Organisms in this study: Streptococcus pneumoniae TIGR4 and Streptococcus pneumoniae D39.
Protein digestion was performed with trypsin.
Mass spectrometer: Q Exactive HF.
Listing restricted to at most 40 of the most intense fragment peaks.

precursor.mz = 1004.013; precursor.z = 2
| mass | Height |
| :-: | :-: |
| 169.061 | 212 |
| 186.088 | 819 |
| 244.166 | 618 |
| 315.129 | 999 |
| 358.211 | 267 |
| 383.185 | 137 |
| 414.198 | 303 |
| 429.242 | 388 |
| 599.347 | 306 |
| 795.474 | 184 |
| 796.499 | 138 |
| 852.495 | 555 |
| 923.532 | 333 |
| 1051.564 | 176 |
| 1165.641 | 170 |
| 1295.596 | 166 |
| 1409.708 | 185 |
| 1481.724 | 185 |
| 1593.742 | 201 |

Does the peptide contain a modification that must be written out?
No.

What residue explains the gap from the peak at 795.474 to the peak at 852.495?
Here the gap is 57.021, a match for glycine (G) with its residue mass of 57.021.

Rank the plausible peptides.
1. NAEVLADENQAGPVGIANPK (99%)

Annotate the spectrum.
{"169.061": "b_2-NH3", "186.088": "b_2", "244.166": "y_2", "315.129": "b_3", "358.211": "y_3", "414.198": "b_4", "429.242": "y_4", "599.347": "y_6", "795.474": "y_8", "852.495": "y_9", "923.532": "y_10", "1165.641": "y_12", "1409.708": "y_14"}

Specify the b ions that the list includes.
b2, b3 and b4.